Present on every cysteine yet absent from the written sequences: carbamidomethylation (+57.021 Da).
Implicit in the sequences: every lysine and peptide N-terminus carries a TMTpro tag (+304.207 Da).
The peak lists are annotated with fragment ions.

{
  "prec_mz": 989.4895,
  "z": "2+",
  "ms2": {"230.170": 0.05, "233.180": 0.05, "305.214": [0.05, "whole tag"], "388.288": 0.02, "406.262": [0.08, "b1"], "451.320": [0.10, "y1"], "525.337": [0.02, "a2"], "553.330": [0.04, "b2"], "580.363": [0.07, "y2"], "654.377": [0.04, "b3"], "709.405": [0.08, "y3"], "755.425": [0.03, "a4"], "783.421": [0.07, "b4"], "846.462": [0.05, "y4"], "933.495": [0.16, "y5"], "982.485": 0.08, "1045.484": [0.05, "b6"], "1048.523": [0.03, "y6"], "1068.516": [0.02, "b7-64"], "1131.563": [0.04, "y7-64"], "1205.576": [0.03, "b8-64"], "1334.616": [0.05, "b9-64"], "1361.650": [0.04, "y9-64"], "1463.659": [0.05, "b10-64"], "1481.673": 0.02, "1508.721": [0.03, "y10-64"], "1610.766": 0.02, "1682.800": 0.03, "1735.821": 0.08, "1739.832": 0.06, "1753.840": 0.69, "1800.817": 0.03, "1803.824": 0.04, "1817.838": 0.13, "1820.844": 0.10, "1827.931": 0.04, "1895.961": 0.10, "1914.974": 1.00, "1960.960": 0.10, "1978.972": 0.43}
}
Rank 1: TFTEM(ox)DSHEEK - secure, 99%
PTMs: oxidation on M5; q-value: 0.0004; Protein: Coatomer subunit delta (ARCN1, A0A9F2KUM3); Organism: Python bivittatus; Observed mass: 1976.964 Da; Stretches of unproven order: none

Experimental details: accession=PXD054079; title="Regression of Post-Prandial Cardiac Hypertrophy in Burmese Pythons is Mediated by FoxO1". Biological source: Python bivittatus. Cleaved with trypsin. Mass spectrometer: Q Exactive HF-X. Note that fragments of known charge are reported as if singly charged.